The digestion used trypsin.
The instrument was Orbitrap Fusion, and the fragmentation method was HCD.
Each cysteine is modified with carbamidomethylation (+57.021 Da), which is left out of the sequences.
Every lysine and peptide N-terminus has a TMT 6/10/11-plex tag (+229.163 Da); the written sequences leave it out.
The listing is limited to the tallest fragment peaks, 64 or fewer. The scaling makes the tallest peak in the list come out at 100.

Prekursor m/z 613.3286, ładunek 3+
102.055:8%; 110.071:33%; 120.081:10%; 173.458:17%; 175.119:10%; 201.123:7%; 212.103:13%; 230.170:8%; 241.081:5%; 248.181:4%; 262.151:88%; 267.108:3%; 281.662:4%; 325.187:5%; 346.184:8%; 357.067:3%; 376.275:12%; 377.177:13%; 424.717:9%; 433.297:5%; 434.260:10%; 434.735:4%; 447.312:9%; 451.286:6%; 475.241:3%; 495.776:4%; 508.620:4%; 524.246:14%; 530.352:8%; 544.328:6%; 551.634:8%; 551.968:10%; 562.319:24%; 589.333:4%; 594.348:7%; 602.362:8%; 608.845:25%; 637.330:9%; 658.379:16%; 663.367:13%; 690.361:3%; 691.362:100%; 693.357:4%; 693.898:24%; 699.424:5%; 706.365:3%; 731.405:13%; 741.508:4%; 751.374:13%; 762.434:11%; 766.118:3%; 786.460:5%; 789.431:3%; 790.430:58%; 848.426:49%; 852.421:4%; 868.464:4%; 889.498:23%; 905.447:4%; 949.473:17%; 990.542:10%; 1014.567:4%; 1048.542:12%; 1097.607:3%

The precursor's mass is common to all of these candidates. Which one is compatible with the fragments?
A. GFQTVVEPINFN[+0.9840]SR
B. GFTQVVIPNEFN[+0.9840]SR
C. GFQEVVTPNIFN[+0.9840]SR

C
The matched b and y ions number 12 for A, 7 for B and 17 for C.

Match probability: 0.99
Fragment ions:
mz,ion
102.055,immonium E
120.081,immonium F
175.119,y1
201.123,internal VT
212.103,internal PN
230.170,intact tag
262.151,y2
325.187,internal PNI
377.177,y3
424.717,y7++
434.260,b2
475.241,y8++
524.246,y4
562.319,b3
637.330,y5
663.367,a4
691.362,b4
751.374,y6
762.434,a5
790.430,b5
848.426,y7
889.498,b6
949.473,y8
990.542,b7
1048.542,y9